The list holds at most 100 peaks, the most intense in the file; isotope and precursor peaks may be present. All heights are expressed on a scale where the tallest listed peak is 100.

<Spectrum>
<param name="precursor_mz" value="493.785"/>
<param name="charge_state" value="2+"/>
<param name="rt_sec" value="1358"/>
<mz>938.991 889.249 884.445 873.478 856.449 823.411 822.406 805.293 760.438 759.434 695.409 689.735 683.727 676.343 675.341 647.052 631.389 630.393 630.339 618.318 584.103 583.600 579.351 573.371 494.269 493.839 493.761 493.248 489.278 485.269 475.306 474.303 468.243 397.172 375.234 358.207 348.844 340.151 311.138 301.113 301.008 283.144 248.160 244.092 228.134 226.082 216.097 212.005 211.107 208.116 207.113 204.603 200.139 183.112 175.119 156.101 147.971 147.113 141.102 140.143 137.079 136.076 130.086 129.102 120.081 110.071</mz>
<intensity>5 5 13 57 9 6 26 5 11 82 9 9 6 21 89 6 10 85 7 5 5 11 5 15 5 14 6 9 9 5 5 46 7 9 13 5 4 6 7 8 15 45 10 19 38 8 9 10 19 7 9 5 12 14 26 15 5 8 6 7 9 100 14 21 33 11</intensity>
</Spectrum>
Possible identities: {"INEGVVK[+72.0211]R": "90%"}
Modifications: lactylation on K7
Formula: C42H75N13O14
Calculated mass: 985.5556 Da
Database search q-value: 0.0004
Protein match: Aldo-keto reductase family 1 member B1 (LOC113207808, A0A6J1SLW2)
Residues: 67-74
Neutral mass: 985.555 Da
Order not shown by the fragments: none
Annotation: y1 = 175.12, a2 = 200.14, b2-NH3 = 211.11, internal NE-CO = 216.10, internal NE-H2O = 226.08, b2 = 228.13, internal NE = 244.09, internal NEG = 301.11, b3-NH3 = 340.15, y2-NH3 = 358.21, y2 = 375.23, b4-NH3 = 397.17, y3 = 474.30, y3+i = 475.31, p-NH3(2+) = 485.27, y4 = 573.37, y5 = 630.39, y6 = 759.43, y6+i = 760.44, y7-NH3 = 856.45, y7 = 873.48

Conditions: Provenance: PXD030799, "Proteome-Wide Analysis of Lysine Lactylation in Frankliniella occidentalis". The biological source of the sample is Frankliniella sp. BIOUG14947-G11. Survey of lysine lactylation across the proteome of the western flower thrips, a vector of plant viruses. Whole thrips proteins were digested and lactylated peptides were enriched with an anti-lactyllysine antibody; there are no experimental groups. Experimental condition: material: whole insect; extract: anti-lactyllysine immunoaffinity enrichment. Enzyme: trypsin. For these measurements the instrument was Q Exactive HF and fragmentation was done by HCD.